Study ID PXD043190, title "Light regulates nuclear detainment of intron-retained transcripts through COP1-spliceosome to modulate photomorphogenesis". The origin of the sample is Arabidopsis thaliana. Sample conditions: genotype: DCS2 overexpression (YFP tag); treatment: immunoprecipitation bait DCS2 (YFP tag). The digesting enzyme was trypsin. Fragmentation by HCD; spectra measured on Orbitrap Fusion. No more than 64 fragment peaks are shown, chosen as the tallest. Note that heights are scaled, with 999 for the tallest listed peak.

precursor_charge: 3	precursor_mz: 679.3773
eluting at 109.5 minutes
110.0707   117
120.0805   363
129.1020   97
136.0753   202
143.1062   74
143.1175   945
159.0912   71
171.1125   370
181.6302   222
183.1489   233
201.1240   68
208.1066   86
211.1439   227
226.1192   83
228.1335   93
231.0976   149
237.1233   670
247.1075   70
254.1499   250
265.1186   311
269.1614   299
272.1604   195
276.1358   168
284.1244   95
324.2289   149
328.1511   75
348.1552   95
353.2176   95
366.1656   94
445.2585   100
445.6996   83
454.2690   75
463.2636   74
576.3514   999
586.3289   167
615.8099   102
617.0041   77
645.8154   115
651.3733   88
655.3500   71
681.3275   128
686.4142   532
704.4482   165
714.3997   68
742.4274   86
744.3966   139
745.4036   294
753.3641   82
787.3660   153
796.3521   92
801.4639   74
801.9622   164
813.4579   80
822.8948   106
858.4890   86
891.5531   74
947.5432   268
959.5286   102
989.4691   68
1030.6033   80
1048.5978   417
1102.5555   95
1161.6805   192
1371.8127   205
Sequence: GITYTEPLLTGWKPPLHI
Confidence in the match: 99%
Modified residues: none; Monoisotopic mass: 2035.1142 Da; Bond coverage: 10 of 17; Species: Arabidopsis thaliana; Order taken from the database: G1-I2, T5-E6, P7-L8, G11-W12, P14-L16, H17-I18
Fragment matches:
y5 576.3514
a2 143.1175
int TY-CO 237.1233
y12++ 686.4142
y9 1048.5978
b2 171.1125
int TY 265.1186
y2 269.1614
y8 947.5432
b3-H2O 254.1499
int PL-CO 183.1489
int PL 211.1439
y12 1371.8127
immonium Y 136.0753
b3 272.1604
y10 1161.6805
y6 704.4482
int TE 231.0976
int PLL 324.2289
immonium H 110.0707
int PPLH 445.2585
int TYT-H2O 348.1552
int TYT 366.1656
y13-NH3++ 742.4274
int TEP 328.1511
y14++ 801.4639
immonium W 159.0912
int TY-H2O 247.1075